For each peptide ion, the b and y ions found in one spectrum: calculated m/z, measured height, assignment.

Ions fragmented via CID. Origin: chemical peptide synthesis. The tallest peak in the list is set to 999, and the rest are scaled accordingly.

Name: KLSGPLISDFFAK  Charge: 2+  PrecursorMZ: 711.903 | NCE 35
	1181.620 = 999 "y11"
	512.287 = 703 "y4"
	911.520 = 683 "b9"
	1294.704 = 439 "y12"
	1037.567 = 349 "y9"
	1094.588 = 349 "y10"
	1276.694 = 285 "b12"
	1205.656 = 222 "b11"
	827.430 = 189 "y7"
	1058.588 = 142 "b10"
	365.218 = 76 "y3"
	242.186 = 76 "b2"
	596.377 = 72 "b6"
	627.314 = 71 "y5"
	218.150 = 62 "y2"
	519.287 = 57 "y9^2"
	940.514 = 52 "y8"
	638.850 = 46 "b12^2"
	647.856 = 46 "y12^2"
	329.218 = 36 "b3"
	386.240 = 36 "b4"
	796.493 = 35 "b8"
	355.234 = 29 "b7^2"
	547.798 = 27 "y10^2"
	603.332 = 18 "b11^2"
	591.314 = 15 "y11^2"
	714.346 = 13 "y6"
	414.219 = 11 "y7^2"
	529.798 = 10 "b10^2"
	483.293 = 9 "b5"
	470.761 = 4 "y8^2"
	456.263 = 4 "b9^2"

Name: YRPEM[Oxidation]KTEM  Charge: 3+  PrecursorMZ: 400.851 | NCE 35
	526.247 = 999 "b8^2"
	441.191 = 626 "y7^2"
	320.172 = 305 "b2"
	519.241 = 168 "y8^2"
	508.244 = 162 "y4"
	150.058 = 147 "y1"
	347.155 = 146 "b5^2"
	546.267 = 65 "b4"
	461.726 = 62 "b7^2"
	273.637 = 56 "b4^2"
	655.279 = 48 "y5"
	328.143 = 36 "y5^2"
	693.302 = 24 "b5"
	411.202 = 19 "b6^2"
	821.397 = 11 "b6"
	417.224 = 8 "b3"
	392.664 = 7 "y6^2"
	784.322 = 7 "y6"
	279.101 = 7 "y2"
	160.589 = 2 "b2^2"
	881.374 = 2 "y7"
	209.116 = 1 "b3^2"

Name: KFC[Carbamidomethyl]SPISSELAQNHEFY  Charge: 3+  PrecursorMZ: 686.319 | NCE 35
	938.438 = 999 "b16^2"
	864.904 = 179 "b15^2"
	595.251 = 120 "y4"
	908.390 = 50 "y7"
	575.284 = 49 "b10^2"
	575.762 = 49 "y9^2"
	620.286 = 48 "b5"
	610.803 = 47 "b11^2"
	837.353 = 38 "y6"
	674.832 = 36 "b12^2"
	964.928 = 34 "y16^2"
	709.294 = 29 "y5"
	800.383 = 29 "b14^2"
	518.742 = 25 "b9^2"
	1021.474 = 22 "y8"
	329.150 = 22 "y2"
	820.402 = 22 "b7"
	523.233 = 20 "b4"
	662.794 = 19 "y11^2"
	733.370 = 19 "b6"
	1036.477 = 18 "b9"
	511.241 = 18 "y8^2"
	619.278 = 16 "y10^2"
	891.394 = 15 "y15^2"
	731.853 = 15 "b13^2"
	454.221 = 13 "b8^2"
	454.698 = 13 "y7^2"
	436.201 = 12 "b3"
	811.378 = 11 "y14^2"
	907.434 = 11 "b8"
	458.192 = 9 "y3"
	419.180 = 8 "y6^2"
	410.705 = 7 "b7^2"
	1149.561 = 5 "b10"
	355.151 = 5 "y5^2"
	1150.516 = 5 "y9"
	276.171 = 5 "b2"
	298.129 = 5 "y4^2"
	719.336 = 5 "y12^2"
	1220.598 = 5 "b11"
	367.189 = 4 "b6^2"
	262.120 = 2 "b4^2"
	1237.548 = 2 "y10"
	1462.699 = 1 "b13"
	1324.580 = 1 "y11"
	1348.657 = 1 "b12"

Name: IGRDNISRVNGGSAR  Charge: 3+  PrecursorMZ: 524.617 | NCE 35
	565.805 = 999 "y11^2"
	699.366 = 632 "b14^2"
	442.241 = 519 "b4"
	456.754 = 318 "b8^2"
	663.847 = 313 "b13^2"
	561.274 = 313 "y6"
	623.318 = 303 "y12^2"
	660.342 = 285 "y7"
	447.231 = 228 "y5"
	452.241 = 198 "y9^2"
	508.783 = 169 "y10^2"
	556.284 = 147 "b5"
	669.368 = 121 "b6"
	563.310 = 120 "b10^2"
	175.119 = 120 "y1"
	620.331 = 84 "b12^2"
	327.214 = 74 "b3"
	408.725 = 70 "y8^2"
	506.288 = 61 "b9^2"
	390.210 = 59 "y4"
	756.400 = 48 "b7"
	591.821 = 43 "b11^2"
	701.369 = 26 "y13^2"
	333.188 = 15 "y3"
	246.156 = 14 "y2"
	281.141 = 11 "y6^2"
	171.113 = 10 "b2"
	335.188 = 10 "b6^2"
	378.704 = 9 "b7^2"
	167.098 = 5 "y3^2"
	1011.569 = 4 "b9"
	912.501 = 3 "b8"
	278.646 = 3 "b5^2"
	903.476 = 2 "y9"
	224.119 = 1 "y5^2"
	330.675 = 1 "y7^2"

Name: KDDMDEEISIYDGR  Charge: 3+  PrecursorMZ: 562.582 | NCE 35
	510.231 = 999 "y4"
	710.347 = 357 "y6"
	532.216 = 320 "b9^2"
	588.758 = 276 "b10^2"
	488.700 = 253 "b8^2"
	863.309 = 208 "b7"
	623.315 = 203 "y5"
	670.290 = 154 "b11^2"
	355.677 = 150 "y6^2"
	541.262 = 142 "y9^2"
	490.197 = 141 "b4"
	347.167 = 128 "y3"
	976.393 = 104 "b8"
	412.219 = 85 "y7^2"
	432.158 = 80 "b7^2"
	312.161 = 78 "y5^2"
	1063.425 = 73 "b9"
	779.322 = 53 "y13^2"
	727.803 = 52 "b12^2"
	232.140 = 46 "y2"
	476.740 = 44 "y8^2"
	605.224 = 43 "b5"
	721.809 = 42 "y12^2"
	734.266 = 39 "b6"
	244.129 = 32 "b2"
	598.775 = 31 "y10^2"
	823.431 = 25 "y7"
	303.115 = 18 "b5^2"
	175.119 = 17 "y1"
	359.156 = 15 "b3"
	255.619 = 11 "y4^2"
	664.295 = 11 "y11^2"
	1176.509 = 10 "b10"
	174.087 = 5 "y3^2"
	180.082 = 4 "b3^2"
	952.473 = 3 "y8"

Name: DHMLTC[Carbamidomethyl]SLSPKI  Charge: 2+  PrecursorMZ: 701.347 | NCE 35
	644.398 = 999 "y6"
	643.833 = 744 "y11^2"
	635.800 = 716 "b11^2"
	905.476 = 651 "y8"
	1018.560 = 647 "y9"
	1149.601 = 627 "y10"
	384.134 = 474 "b3"
	1045.444 = 462 "b9"
	253.093 = 358 "b2"
	357.250 = 335 "y3"
	444.282 = 313 "y4"
	958.412 = 312 "b8"
	804.428 = 306 "y7"
	497.218 = 207 "b4"
	598.265 = 204 "b5"
	557.366 = 139 "y5"
	845.328 = 109 "b7"
	571.752 = 105 "b10^2"
	260.197 = 95 "y2"
	758.296 = 94 "b6"
	1142.497 = 50 "b10"
	509.784 = 50 "y9^2"
	575.304 = 47 "y10^2"
	523.226 = 36 "b9^2"
	453.242 = 36 "y8^2"
	423.168 = 23 "b7^2"
	1270.592 = 22 "b11"